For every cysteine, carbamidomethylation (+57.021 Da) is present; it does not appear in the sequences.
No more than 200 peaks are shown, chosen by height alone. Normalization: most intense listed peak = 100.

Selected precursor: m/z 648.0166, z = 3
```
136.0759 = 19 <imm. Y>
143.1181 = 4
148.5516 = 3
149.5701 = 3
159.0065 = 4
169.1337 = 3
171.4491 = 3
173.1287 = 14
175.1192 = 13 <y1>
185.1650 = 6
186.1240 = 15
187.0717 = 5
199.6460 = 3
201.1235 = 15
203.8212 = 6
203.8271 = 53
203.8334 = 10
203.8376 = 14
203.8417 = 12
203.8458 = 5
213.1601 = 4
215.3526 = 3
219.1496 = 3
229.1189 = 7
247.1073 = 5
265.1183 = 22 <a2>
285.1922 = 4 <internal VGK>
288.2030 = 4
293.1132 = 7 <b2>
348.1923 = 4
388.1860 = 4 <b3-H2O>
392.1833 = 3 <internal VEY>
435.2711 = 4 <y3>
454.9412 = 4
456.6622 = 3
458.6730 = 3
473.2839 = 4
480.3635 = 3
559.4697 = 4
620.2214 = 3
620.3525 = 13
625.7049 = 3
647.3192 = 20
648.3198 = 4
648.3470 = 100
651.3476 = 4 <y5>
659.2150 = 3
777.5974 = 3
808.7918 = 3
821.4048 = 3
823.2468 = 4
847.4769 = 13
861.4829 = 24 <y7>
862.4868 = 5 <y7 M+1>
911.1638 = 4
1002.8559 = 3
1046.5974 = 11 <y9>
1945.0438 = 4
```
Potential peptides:
1. EYLVEYVGKPITDLFR, probable
PTMs: none
Molecular formula: C92H140N20O26
Theoretical neutral mass: 1941.0248 Da
Mass error: +1.6 ppm
Intensity explained: 23%
Backbone bonds with an ion: 6 of 15
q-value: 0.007

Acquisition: Digest: trypsin. Data acquired on Q Exactive.